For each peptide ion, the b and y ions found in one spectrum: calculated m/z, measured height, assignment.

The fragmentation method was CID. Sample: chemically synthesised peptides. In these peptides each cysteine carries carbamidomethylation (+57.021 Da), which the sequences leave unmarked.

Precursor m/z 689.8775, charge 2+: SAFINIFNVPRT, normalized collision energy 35
BEGIN PEAKS
- [276.167, 20] (y2)
- [306.145, 60] (b3)
- [373.219, 999] (y3)
- [419.229, 50] (b4)
- [472.288, 240] (y4)
- [533.272, 50] (b5)
- [537.309, 30] (y9²⁺)
- [586.331, 180] (y5)
- [610.843, 150] (y10²⁺)
- [630.348, 310] (b11²⁺)
- [646.356, 210] (b6)
- [733.399, 460] (y6)
- [793.424, 60] (b7)
- [846.483, 120] (y7)
- [907.467, 130] (b8)
- [960.526, 250] (y8)
- [1006.536, 809] (b9)
- [1073.610, 60] (y9)
- [1103.588, 20] (b10)
END PEAKS

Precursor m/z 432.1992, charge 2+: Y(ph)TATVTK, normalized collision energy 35
BEGIN PEAKS
- [147.113, 100] (y1)
- [248.160, 270] (y2)
- [310.684, 50] (y6²⁺)
- [345.085, 420] (b2)
- [347.229, 190] (y3)
- [416.122, 150] (b3)
- [448.277, 210] (y4)
- [517.169, 160] (b4)
- [519.314, 999] (y5)
- [616.238, 130] (b5)
- [620.361, 70] (y6)
- [717.286, 120] (b6)
END PEAKS

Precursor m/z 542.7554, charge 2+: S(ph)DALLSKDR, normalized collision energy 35
BEGIN PEAKS
- [175.119, 100] (y1)
- [283.033, 20] (b2)
- [290.146, 50] (y2)
- [309.682, 20] (y5²⁺)
- [354.070, 180] (b3)
- [366.224, 90] (y6²⁺)
- [401.743, 999] (y7²⁺)
- [418.241, 60] (y3)
- [459.256, 290] (y8²⁺)
- [467.154, 70] (b4)
- [505.273, 300] (y4)
- [580.238, 20] (b5)
- [618.357, 270] (y5)
- [731.441, 150] (y6)
- [802.478, 20] (y7)
- [910.392, 110] (b8)
END PEAKS

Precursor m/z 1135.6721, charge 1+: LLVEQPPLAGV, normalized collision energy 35
BEGIN PEAKS
- [456.282, 30] (y5)
- [553.334, 999] (y6)
- [583.345, 20] (b5)
- [680.398, 50] (b6)
- [681.393, 70] (y7)
- [777.451, 10] (b7)
- [810.436, 20] (y8)
- [890.535, 170] (b8)
- [909.504, 30] (y9)
- [961.572, 849] (b9)
- [1018.593, 140] (b10)
END PEAKS

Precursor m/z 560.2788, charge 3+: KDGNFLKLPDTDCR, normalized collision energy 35
BEGIN PEAKS
- [175.119, 30] (y1)
- [244.129, 50] (b2)
- [276.116, 20] (y4²⁺)
- [301.151, 40] (b3)
- [335.150, 859] (y2)
- [338.177, 20] (b6²⁺)
- [382.156, 649] (y6²⁺)
- [402.224, 20] (b7²⁺)
- [415.194, 50] (b4)
- [438.698, 290] (y7²⁺)
- [450.177, 500] (y3)
- [458.766, 460] (b8²⁺)
- [502.745, 80] (y8²⁺)
- [507.293, 60] (b9²⁺)
- [551.224, 889] (y4)
- [615.330, 30] (b11²⁺)
- [632.821, 40] (y10²⁺)
- [666.251, 170] (y5)
- [672.843, 699] (b12²⁺)
- [675.346, 250] (b6)
- [689.843, 20] (y11²⁺)
- [718.354, 300] (y12²⁺)
- [752.859, 30] (b13²⁺)
- [763.304, 999] (y6)
- [775.867, 589] (y13²⁺)
- [803.441, 260] (b7)
- [876.388, 140] (y7)
- [916.525, 220] (b8)
- [1004.483, 30] (y8)
END PEAKS

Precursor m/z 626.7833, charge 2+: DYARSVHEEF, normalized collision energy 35
BEGIN PEAKS
- [295.129, 10] (y2)
- [415.201, 90] (b7²⁺)
- [424.171, 20] (y3)
- [452.220, 20] (y7²⁺)
- [479.723, 300] (b8²⁺)
- [487.738, 40] (y8²⁺)
- [506.236, 40] (b4)
- [544.244, 999] (b9²⁺)
- [561.230, 100] (y4)
- [569.270, 200] (y9²⁺)
- [593.268, 20] (b5)
- [692.336, 120] (b6)
- [747.331, 20] (y6)
- [829.395, 230] (b7)
- [958.438, 100] (b8)
- [974.469, 10] (y8)
END PEAKS

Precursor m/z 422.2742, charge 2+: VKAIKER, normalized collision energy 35
BEGIN PEAKS
- [175.119, 130] (y1)
- [228.171, 190] (b2)
- [299.208, 60] (b3)
- [304.162, 50] (y2)
- [308.692, 70] (y5²⁺)
- [335.218, 20] (b6²⁺)
- [372.740, 380] (y6²⁺)
- [412.292, 220] (b4)
- [432.257, 140] (y3)
- [540.387, 30] (b5)
- [545.341, 210] (y4)
- [616.378, 999] (y5)
- [669.429, 50] (b6)
- [744.473, 20] (y6)
END PEAKS

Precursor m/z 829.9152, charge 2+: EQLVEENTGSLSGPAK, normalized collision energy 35
BEGIN PEAKS
- [258.108, 30] (b2)
- [315.203, 60] (y3)
- [358.701, 20] (y8²⁺)
- [371.193, 80] (b3)
- [372.224, 190] (y4)
- [459.256, 220] (y5)
- [470.261, 70] (b4)
- [572.340, 120] (y6)
- [595.288, 20] (y12²⁺)
- [599.304, 60] (b5)
- [644.823, 50] (y13²⁺)
- [659.372, 120] (y7)
- [701.365, 130] (y14²⁺)
- [716.394, 320] (y8)
- [728.346, 80] (b6)
- [765.394, 30] (y15²⁺)
- [817.441, 180] (y9)
- [842.389, 20] (b7)
- [931.484, 370] (y10)
- [943.437, 60] (b8)
- [1000.458, 20] (b9)
- [1060.527, 480] (y11)
- [1087.490, 20] (b10)
- [1189.570, 999] (y12)
- [1200.574, 50] (b11)
- [1287.606, 80] (b12)
- [1288.638, 250] (y13)
- [1344.628, 20] (b13)
- [1401.722, 140] (y14)
- [1512.718, 30] (b15)
END PEAKS

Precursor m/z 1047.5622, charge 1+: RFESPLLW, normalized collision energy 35
BEGIN PEAKS
- [304.177, 30] (b2)
- [318.181, 20] (y2)
- [433.219, 340] (b3)
- [520.251, 160] (b4)
- [528.318, 70] (y4)
- [615.350, 40] (y5)
- [617.304, 30] (b5)
- [730.388, 240] (b6)
- [843.472, 999] (b7)
- [891.461, 10] (y7)
END PEAKS

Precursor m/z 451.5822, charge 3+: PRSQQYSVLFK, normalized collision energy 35
BEGIN PEAKS
- [147.113, 40] (y1)
- [235.130, 130] (b4²⁺)
- [254.161, 130] (b2)
- [294.181, 120] (y2)
- [297.186, 30] (y5²⁺)
- [299.159, 440] (b5²⁺)
- [341.193, 40] (b3)
- [378.718, 130] (y6²⁺)
- [380.690, 270] (b6²⁺)
- [407.265, 330] (y3)
- [424.206, 140] (b7²⁺)
- [442.747, 50] (y7²⁺)
- [469.252, 220] (b4)
- [473.741, 50] (b8²⁺)
- [506.334, 300] (y4)
- [530.283, 60] (b9²⁺)
- [550.293, 40] (y9²⁺)
- [593.366, 999] (y5)
- [597.310, 320] (b5)
- [603.817, 30] (b10²⁺)
- [628.343, 60] (y10²⁺)
- [756.429, 490] (y6)
- [760.374, 50] (b6)
- [847.406, 20] (b7)
- [884.488, 50] (y7)
- [946.474, 20] (b8)
END PEAKS

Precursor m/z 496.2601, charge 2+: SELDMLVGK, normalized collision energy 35
BEGIN PEAKS
- [204.134, 90] (y2)
- [217.082, 360] (b2)
- [303.203, 80] (y3)
- [330.166, 80] (b3)
- [388.223, 30] (y7²⁺)
- [416.287, 50] (y4)
- [445.193, 40] (b4)
- [547.327, 60] (y5)
- [576.233, 20] (b5)
- [662.354, 320] (y6)
- [689.317, 50] (b6)
- [775.438, 999] (y7)
- [788.386, 130] (b7)
- [845.407, 10] (b8)
END PEAKS

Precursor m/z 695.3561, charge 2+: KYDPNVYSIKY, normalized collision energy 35
BEGIN PEAKS
- [292.166, 90] (b2)
- [310.176, 170] (y2)
- [337.181, 30] (y5²⁺)
- [359.182, 50] (b6²⁺)
- [386.716, 30] (y6²⁺)
- [407.193, 380] (b3)
- [423.260, 40] (y3)
- [440.714, 20] (b7²⁺)
- [443.737, 40] (y7²⁺)
- [484.230, 50] (b8²⁺)
- [492.263, 120] (y8²⁺)
- [504.245, 80] (b4)
- [510.292, 110] (y4)
- [540.772, 70] (b9²⁺)
- [549.777, 110] (y9²⁺)
- [604.819, 100] (b10²⁺)
- [618.288, 130] (b5)
- [631.309, 989] (y10²⁺)
- [673.356, 999] (y5)
- [717.357, 230] (b6)
- [772.424, 70] (y6)
- [880.420, 170] (b7)
- [886.467, 50] (y7)
- [967.452, 170] (b8)
- [983.520, 939] (y8)
- [1080.536, 959] (b9)
- [1098.547, 290] (y9)
- [1208.631, 60] (b10)
- [1261.610, 330] (y10)
END PEAKS

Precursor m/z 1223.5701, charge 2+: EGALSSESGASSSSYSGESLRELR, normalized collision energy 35
BEGIN PEAKS
- [417.246, 20] (y3)
- [458.225, 10] (b5)
- [686.431, 20] (y5)
- [692.347, 10] (y12²⁺)
- [735.863, 10] (y13²⁺)
- [773.463, 210] (y6)
- [779.379, 30] (y14²⁺)
- [814.897, 40] (y15²⁺)
- [843.408, 70] (y16²⁺)
- [886.924, 529] (y17²⁺)
- [889.390, 20] (b10)
- [951.445, 40] (y18²⁺)
- [959.527, 30] (y8)
- [976.422, 20] (b11)
- [994.961, 80] (y19²⁺)
- [1038.477, 90] (y20²⁺)
- [1046.559, 50] (y9)
- [1063.454, 10] (b12)
- [1095.019, 60] (y21²⁺)
- [1130.538, 90] (y22²⁺)
- [1136.514, 20] (b23²⁺)
- [1150.486, 190] (b13)
- [1159.049, 999] (y23²⁺)
- [1209.622, 50] (y10)
- [1296.654, 40] (y11)
- [1383.686, 50] (y12)
- [1470.718, 30] (y13)
- [1557.750, 30] (y14)
- [1628.787, 10] (y15)
- [1673.677, 40] (b18)
- [1772.841, 20] (y17)
END PEAKS